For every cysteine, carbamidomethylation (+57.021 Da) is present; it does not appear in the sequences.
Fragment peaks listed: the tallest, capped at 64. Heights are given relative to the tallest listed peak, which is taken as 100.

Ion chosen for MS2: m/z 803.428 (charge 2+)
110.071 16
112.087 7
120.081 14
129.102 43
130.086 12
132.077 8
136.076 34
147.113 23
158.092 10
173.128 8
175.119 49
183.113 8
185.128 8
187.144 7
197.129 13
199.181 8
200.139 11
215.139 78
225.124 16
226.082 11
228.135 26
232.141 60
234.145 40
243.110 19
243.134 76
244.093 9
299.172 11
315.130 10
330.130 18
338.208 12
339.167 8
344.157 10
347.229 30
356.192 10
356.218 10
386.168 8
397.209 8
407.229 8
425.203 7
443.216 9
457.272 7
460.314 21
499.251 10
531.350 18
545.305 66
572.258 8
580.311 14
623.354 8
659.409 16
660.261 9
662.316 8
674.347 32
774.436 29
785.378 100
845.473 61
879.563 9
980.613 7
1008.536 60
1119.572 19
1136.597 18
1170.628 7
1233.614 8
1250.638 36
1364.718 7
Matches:
1. ELLNQYADQALLSK (prob. 99%)
PTMs: none; Theoretical neutral mass: 1604.8410 Da; Matched intensity: 58%; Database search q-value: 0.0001; Protein: DNA polymerase I (polA, A0A857DJX1); Species: Dehalobacter restrictus; Residues the ladder does not order: E1-L2
Ions assigned: y1-H2O 129.102, y1-NH3 130.086, immonium Y 136.076, y1 147.113, internal-AL 185.128, internal-LN-CO 200.139, a2 215.139, b2-H2O 225.124, internal-LN 228.135, y2 234.145, internal-NQ 243.110, b2 243.134, internal-DQ 244.093, internal-ADQ 315.130, b3-H2O 338.208, y3 347.229, internal-LNQ 356.192, b3 356.218, internal-ADQA 386.168, y4 460.314, y5 531.350, b5-H2O 580.311, y6 659.409, y7 774.436, y8 845.473, y9 1008.536, y10-NH3 1119.572, y10 1136.597, y11-NH3 1233.614, y11 1250.638

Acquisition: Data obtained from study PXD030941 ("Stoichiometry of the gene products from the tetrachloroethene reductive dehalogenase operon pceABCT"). The sample originates from Dehalobacter restrictus. The protease here was trypsin. Data were collected with HCD fragmentation on Orbitrap Exploris 480.